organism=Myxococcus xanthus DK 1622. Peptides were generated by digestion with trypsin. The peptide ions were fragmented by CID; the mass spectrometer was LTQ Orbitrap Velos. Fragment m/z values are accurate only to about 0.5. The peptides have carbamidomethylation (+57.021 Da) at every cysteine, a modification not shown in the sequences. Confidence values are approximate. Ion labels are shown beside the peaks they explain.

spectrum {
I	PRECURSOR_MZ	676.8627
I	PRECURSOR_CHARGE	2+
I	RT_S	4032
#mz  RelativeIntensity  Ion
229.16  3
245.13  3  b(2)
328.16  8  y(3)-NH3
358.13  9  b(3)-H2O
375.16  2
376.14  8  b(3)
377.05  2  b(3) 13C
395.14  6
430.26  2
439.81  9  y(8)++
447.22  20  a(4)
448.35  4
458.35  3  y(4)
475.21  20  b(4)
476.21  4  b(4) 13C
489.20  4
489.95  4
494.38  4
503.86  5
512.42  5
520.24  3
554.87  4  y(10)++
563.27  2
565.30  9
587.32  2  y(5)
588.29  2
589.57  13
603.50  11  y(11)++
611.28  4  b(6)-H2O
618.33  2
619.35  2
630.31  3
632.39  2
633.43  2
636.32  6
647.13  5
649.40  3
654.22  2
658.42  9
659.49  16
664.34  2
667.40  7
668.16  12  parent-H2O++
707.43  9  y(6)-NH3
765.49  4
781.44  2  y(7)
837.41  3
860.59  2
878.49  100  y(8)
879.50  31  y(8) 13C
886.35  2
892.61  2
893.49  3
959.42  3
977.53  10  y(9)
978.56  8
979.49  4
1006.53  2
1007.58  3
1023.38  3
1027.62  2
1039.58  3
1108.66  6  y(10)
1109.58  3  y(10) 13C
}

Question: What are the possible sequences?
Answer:
- FPMVPGHEIIGR (0.99)